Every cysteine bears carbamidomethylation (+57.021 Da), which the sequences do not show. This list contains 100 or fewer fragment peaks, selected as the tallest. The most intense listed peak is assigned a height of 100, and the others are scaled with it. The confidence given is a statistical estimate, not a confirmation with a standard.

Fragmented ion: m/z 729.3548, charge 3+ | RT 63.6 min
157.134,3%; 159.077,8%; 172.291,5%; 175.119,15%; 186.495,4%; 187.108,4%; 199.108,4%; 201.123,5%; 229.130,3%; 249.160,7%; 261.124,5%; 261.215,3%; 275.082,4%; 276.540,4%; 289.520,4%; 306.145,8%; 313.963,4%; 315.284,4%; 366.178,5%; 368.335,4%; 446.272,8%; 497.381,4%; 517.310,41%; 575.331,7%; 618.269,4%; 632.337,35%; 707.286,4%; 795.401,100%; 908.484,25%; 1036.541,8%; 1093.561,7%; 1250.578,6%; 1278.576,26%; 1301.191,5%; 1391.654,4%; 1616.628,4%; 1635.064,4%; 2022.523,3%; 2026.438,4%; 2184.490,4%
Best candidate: TGFIRPTCCGGAIYDATVAR (very strong)
Modifications: only the fixed ones | Chemical formula: C93H148N28O29S2 | Monoisotopic mass: 2185.0408 Da | Share of listed intensity explained: 78% | Backbone bonds with an ion: 11 of 19 | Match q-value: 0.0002 | Residues the ladder does not order: T1-G2, I4-R5, P6-C9, G11-A12, T17-A19
Fragment annotation: 175.119 = y1; 446.272 = y4; 517.310 = y5; 632.337 = y6; 795.401 = y7; 908.484 = y8; 1036.541 = y10; 1093.561 = y11; 159.077 = b2; 306.145 = b3; 575.331 = b5; 1278.576 = b12; 1391.654 = b13; 229.130 = y2-NH3; 1250.578 = a12; 199.108 = internal-PT; 201.123 = internal-TV; 275.082 = internal-CGG

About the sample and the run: The protease here was trypsin. Source instrument: Q Exactive.